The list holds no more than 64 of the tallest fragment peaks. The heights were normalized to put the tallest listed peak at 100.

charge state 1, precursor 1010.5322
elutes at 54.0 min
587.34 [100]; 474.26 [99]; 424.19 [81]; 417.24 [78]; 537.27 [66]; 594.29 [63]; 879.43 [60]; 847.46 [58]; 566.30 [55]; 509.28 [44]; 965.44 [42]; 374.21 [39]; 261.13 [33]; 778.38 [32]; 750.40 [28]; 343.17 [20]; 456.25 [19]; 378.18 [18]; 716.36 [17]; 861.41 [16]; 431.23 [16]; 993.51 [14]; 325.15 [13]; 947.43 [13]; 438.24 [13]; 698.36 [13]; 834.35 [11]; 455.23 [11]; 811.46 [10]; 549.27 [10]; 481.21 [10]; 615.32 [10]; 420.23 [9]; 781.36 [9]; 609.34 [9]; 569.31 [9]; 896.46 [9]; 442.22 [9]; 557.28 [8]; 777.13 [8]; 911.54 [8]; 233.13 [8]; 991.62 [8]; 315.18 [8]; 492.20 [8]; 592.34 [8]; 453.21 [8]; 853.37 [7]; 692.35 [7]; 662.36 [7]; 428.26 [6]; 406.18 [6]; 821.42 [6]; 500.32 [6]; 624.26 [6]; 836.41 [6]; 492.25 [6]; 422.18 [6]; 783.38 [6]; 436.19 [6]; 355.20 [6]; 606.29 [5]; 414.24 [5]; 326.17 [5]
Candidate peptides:
1) YPYLGPSTL 0.99
Precursor error: +12.7 ppm | Matched intensity: 71% | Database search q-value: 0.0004 | Protein match: Vacuolar protein sorting-associated protein 45 (VPS45, Q9NRW7) | Taxon: Homo sapiens | Observed mass: 1009.525 Da | Order not fixed by the main ion series: P6-S7
Annotated peaks:
587.34 → y6
474.26 → y5
424.19 → b3
417.24 → y4
537.27 → b4
594.29 → b5
879.43 → b8
847.46 → y8
566.30 → a5
509.28 → a4
374.21 → internal PYL
261.13 → b2
778.38 → b7
750.40 → y7
343.17 → internal GPST
456.25 → y5-H2O
861.41 → b8-H2O
431.23 → internal PYLG
993.51 → p-NH3
615.32 → internal PYLGPS
233.13 → a2
355.20 → internal LGPS

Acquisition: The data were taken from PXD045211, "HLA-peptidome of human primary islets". Biological source: Homo sapiens. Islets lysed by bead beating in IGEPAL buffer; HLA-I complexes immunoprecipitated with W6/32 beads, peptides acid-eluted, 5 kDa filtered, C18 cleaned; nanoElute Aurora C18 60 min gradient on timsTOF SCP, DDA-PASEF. Peptides analyzed as is, no protease digest. Analysis was carried out on timsTOF SCP.